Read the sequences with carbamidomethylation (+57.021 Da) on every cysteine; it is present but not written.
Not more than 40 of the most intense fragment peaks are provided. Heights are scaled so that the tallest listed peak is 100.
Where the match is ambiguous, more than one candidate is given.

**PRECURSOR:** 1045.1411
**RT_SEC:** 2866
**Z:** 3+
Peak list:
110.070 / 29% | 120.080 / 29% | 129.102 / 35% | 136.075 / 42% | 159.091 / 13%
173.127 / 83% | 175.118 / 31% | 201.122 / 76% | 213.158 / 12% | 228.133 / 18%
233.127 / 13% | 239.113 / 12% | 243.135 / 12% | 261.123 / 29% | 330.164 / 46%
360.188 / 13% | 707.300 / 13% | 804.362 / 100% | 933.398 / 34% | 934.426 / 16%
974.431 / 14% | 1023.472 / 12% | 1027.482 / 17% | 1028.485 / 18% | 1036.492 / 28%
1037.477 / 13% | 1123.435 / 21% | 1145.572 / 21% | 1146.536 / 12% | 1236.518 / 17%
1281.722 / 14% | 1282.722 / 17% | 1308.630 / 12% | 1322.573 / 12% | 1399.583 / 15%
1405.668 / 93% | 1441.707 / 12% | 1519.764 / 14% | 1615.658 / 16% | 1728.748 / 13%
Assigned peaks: y1 = 175.118 | y6 = 707.300 | y7 = 804.362 | y8 = 933.398 | y10 = 1145.572 | y11 = 1308.630 | y12 = 1405.668 | y19^2+ = 1146.536 | b2 = 201.122 | b3 = 330.164 | b13 = 1615.658 | b14 = 1728.748 | y9-H2O = 1028.485 | a2 = 173.127 | int(VI) = 213.158 | int(PY-CO) = 233.127 | int(LE) = 243.135 | int(PY) = 261.123 | int(PYV) = 360.188 | immonium H = 110.070 | immonium F = 120.080 | immonium Y = 136.075
Leading candidate: SLEYFDSETNEHYIPYVIEPSLGCDR
Assignment confidence: probable
Alternative assignments: none found
Mods: only the fixed ones | Molecular formula: C139H201N33O48S | Backbone bonds with an ion: 11 of 25 | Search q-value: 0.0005 | Neutral mass: 3132.401 Da | Stretches of unproven order: S1-L2, Y4-S7, E8-Y13, V17-I18, S21-D25

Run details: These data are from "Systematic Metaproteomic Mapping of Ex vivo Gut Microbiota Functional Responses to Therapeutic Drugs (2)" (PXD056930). The sample: organism: human gut metagenome; material: feces (ex vivo cultured gut microbiota). Digestion was done with trypsin. MS/MS on Orbitrap Exploris 480, fragmentation by HCD.